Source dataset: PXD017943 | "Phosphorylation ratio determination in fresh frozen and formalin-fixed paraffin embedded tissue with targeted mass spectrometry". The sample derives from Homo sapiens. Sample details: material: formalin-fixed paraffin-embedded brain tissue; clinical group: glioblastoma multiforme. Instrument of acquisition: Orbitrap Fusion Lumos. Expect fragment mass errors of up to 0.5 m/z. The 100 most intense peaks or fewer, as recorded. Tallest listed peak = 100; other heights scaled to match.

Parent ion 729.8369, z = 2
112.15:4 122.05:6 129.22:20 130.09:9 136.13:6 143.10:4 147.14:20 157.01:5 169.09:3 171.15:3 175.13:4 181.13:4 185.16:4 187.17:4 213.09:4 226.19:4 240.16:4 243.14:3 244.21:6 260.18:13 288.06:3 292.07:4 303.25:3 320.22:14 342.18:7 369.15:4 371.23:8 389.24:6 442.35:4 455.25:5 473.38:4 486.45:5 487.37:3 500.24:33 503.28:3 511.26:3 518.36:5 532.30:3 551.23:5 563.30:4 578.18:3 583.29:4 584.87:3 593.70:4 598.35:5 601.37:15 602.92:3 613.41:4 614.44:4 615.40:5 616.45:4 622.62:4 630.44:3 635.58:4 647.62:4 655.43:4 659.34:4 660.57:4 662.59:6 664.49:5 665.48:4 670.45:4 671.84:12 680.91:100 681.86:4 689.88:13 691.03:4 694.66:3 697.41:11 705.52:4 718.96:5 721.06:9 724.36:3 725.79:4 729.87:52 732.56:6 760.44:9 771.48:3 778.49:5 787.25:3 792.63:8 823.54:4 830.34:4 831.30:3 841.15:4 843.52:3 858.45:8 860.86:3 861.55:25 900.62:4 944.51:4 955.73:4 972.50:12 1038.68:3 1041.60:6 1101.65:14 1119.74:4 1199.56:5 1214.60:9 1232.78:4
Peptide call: RYPT(ph)PYPDELK 99%
Mods: phosphorylation on T4
Elemental formula: C64H96N15O22P
Protein's organism: Homo sapiens
Neutral mass: 1457.659 Da
Residues whose order the peaks leave open: R1-Y2, P3-T4, P5-Y6, P7-E9
Fragment annotation: a1 or y1-18 = 129.22, immonium Y = 136.13, y1 = 147.14, y2 = 260.18, b2-17 = 303.25, b2 = 320.22, y3-18 = 371.23, b4-98 = 500.24, b4 = 598.35, y5 = 601.37, prec-98^2+ = 680.91, prec-18^2+ = 721.06, b6-98 = 760.44, y7-18 = 843.52, b6 = 858.45, y7 = 861.55, y8-98 = 944.51, b8-98 = 972.50, y9-98 = 1041.60, b9-98 = 1101.65, b9 = 1199.56, b10-98 = 1214.60